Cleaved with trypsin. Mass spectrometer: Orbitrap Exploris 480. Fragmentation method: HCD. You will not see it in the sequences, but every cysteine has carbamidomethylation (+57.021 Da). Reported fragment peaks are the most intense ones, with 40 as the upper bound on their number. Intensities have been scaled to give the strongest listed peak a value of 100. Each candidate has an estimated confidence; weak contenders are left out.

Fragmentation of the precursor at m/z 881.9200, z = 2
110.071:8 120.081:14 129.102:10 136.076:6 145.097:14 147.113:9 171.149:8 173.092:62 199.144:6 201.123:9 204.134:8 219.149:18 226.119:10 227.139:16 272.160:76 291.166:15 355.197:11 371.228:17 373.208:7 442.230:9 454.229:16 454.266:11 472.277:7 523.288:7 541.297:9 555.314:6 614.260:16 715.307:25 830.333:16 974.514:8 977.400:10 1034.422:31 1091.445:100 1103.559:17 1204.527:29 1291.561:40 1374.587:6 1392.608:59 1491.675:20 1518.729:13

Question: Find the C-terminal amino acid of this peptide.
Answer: The residue is lysine (K).

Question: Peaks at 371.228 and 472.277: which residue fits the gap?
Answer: Spacing 101.049 -> threonine (T), residue mass 101.048.

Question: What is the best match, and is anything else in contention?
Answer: {"TAVVTSLGGFDTCYSGK": "99%"}

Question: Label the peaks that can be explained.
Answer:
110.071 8 n/a
120.081 14 F immonium
129.102 10 y1-H2O
136.076 6 Y immonium
145.097 14 a2
147.113 9 y1
171.149 8 VV-CO internal
173.092 62 b2
199.144 6 VV internal
201.123 9 VT internal
204.134 8 y2
219.149 18 n/a
226.119 10 n/a
227.139 16 n/a
272.160 76 b3
291.166 15 y3
355.197 11 n/a
371.228 17 b4
373.208 7 n/a
442.230 9 n/a
454.229 16 y4
454.266 11 b5-H2O
472.277 7 b5
523.288 7 n/a
541.297 9 b6-H2O
555.314 6 n/a
614.260 16 y5
715.307 25 y6
830.333 16 y7
974.514 8 n/a
977.400 10 y8
1034.422 31 y9
1091.445 100 y10
1103.559 17 n/a
1204.527 29 y11
1291.561 40 y12
1374.587 6 y13-H2O
1392.608 59 y13
1491.675 20 y14
1518.729 13 n/a

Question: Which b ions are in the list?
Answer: b2, b3, b4 and b5.

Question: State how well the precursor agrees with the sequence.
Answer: The error is +0.6 ppm relative to the theoretical m/z of 881.9195.

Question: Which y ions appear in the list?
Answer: y1, y2, y3, y4, y5, y6, y7, y8, y9, y10, y11, y12, y13 and y14.